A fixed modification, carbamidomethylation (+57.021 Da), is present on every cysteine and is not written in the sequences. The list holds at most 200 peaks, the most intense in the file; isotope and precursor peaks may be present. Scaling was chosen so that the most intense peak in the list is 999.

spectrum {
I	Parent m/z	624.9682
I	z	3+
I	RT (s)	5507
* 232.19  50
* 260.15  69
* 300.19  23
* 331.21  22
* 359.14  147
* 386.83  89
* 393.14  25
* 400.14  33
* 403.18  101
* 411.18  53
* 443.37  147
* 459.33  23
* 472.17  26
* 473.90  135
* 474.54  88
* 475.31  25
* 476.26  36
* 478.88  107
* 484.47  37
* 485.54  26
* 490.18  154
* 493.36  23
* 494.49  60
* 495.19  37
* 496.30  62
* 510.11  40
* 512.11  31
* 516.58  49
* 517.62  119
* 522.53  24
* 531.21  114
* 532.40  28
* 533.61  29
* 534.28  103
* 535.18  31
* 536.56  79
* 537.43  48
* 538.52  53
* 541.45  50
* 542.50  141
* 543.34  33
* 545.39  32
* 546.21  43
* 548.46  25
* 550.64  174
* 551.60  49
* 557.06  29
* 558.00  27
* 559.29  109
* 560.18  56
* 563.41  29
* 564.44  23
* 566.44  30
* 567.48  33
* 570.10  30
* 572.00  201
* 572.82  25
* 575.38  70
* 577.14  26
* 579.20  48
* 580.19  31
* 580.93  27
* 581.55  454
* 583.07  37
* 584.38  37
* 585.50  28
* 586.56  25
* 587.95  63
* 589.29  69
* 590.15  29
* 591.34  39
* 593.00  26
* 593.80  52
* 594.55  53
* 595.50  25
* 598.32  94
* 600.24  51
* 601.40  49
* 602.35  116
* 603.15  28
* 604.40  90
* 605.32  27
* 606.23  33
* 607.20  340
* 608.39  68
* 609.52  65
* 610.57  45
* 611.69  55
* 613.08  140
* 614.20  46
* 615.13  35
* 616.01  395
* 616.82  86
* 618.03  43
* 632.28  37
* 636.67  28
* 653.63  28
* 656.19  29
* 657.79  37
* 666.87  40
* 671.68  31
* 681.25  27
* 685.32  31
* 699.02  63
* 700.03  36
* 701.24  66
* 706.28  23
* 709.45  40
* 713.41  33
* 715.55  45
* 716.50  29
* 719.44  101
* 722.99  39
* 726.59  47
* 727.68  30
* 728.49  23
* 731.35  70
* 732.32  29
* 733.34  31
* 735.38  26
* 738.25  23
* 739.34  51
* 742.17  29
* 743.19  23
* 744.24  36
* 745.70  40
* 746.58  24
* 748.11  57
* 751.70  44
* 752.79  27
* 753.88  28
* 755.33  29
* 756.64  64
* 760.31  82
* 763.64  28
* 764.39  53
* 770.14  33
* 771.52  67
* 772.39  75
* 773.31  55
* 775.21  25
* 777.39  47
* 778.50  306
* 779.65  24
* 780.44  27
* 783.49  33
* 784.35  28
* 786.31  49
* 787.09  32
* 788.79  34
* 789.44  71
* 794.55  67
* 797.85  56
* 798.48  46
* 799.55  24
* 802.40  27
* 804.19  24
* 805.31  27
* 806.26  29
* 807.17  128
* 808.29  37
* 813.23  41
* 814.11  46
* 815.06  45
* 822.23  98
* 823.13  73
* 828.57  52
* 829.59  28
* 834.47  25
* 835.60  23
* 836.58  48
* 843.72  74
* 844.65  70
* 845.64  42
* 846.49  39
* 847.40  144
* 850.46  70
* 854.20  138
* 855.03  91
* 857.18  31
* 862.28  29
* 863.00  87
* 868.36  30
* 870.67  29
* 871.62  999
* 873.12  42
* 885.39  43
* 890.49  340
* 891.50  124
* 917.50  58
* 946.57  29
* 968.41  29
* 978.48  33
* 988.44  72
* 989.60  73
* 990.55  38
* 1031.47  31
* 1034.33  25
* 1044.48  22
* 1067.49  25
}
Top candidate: CANLQNAIADAEQRGEL (confident, 99%)
Modified residues: only the fixed ones; Molecular formula: C75H125N25O29S; Backbone bonds with an ion: 9 of 16; From protein: Keratin, type II cytoskeletal 5 (KRT5, P13647); Residues: 407-423; Taxon: Homo sapiens; Order taken from the database: C1-A7, Q13-R14
Peak labels:
* 602.35 = y5
* 731.35 = y6
* 802.40 = y7
* 988.44 = y9
* 386.83 = b7^2
* 885.39 = b8
* 443.37 = b8^2
* 478.88 = b9^2
* 572.00 = b11^2
* 778.50 = b14^2
* 807.17 = b15^2
* 871.62 = b16^2
* 542.50 = y10-H2O^2
* 559.29 = a5
* 732.32 = y6 13C

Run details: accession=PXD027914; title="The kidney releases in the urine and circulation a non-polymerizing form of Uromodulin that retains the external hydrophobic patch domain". The biological source of the sample is Homo sapiens. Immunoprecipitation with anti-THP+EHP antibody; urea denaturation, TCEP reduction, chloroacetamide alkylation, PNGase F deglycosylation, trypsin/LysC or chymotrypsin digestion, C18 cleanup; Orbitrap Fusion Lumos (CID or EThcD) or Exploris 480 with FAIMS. Sample details: method: Orbitrap Fusion Lumos, chymotrypsin digest, CID. Enzymatic digestion was performed using chymotrypsin. The data were collected using CID fragmentation. Low-resolution MS/MS; allow 0.5 m/z on fragment masses.